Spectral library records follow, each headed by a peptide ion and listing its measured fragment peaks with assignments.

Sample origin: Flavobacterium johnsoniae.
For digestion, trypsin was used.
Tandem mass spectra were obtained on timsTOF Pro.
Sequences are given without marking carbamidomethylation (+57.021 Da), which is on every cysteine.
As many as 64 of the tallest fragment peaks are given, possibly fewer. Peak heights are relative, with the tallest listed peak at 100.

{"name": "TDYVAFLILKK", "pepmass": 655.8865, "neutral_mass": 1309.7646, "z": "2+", "mz": [235.141, 271.029, 279.094, 370.282, 374.245, 380.143, 380.183, 388.293, 426.199, 431.268, 445.270, 446.504, 450.206, 451.227, 452.217, 468.357, 479.204, 479.218, 480.241, 485.209, 487.322, 501.366, 504.260, 508.761, 510.373, 523.254, 544.349, 547.855, 548.177, 548.857, 551.255, 555.308, 580.316, 594.330, 595.373, 605.872, 607.306, 614.454, 658.438, 709.355, 744.433, 753.403, 761.523, 770.467, 810.406, 814.564, 826.425, 832.550, 832.569, 833.240, 833.647, 890.529, 900.594, 908.514, 913.629, 931.638, 938.537, 1063.439, 1069.272, 1074.575, 1094.694, 1127.664, 1311.711], "relInt": [7, 3, 2, 10, 11, 39, 9, 19, 15, 10, 11, 6, 9, 10, 21, 13, 12, 14, 8, 12, 8, 13, 5, 11, 14, 21, 21, 14, 9, 19, 11, 14, 11, 9, 12, 29, 12, 18, 7, 9, 8, 9, 38, 7, 8, 11, 8, 46, 100, 9, 9, 8, 10, 6, 6, 75, 6, 6, 2, 10, 35, 8, 69], "annotation": ["", "", "", "y3-H2O", "FLI internal", "b3", "", "y3", "", "VAFL internal", "", "", "", "", "", "LILK internal", "", "b4", "", "", "", "", "", "", "", "", "", "y9(2+)", "", "", "", "", "", "", "", "", "", "y5", "", "", "", "", "y6", "", "b7", "", "", "", "y7", "", "", "", "", "", "", "y8", "", "", "", "", "y9", "", ""]}
Conf.: very strong, 99%

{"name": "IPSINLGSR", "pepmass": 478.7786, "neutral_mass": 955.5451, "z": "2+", "mz": [319.172, 347.244, 370.179, 442.808, 443.795, 503.122, 546.297, 601.338, 621.388, 659.381, 695.351, 731.404, 746.424, 758.392, 779.394, 787.385, 825.451, 827.450, 831.459, 843.468, 844.490, 871.457], "relInt": [16, 3, 8, 5, 7, 2, 18, 6, 5, 28, 4, 6, 12, 8, 6, 3, 4, 5, 5, 100, 6, 4], "annotation": ["y3", "", "", "", "", "", "y5", "", "", "y6", "", "", "y7", "", "", "", "y8-H2O", "", "", "y8", "", ""]}
Conf.: very strong, 99%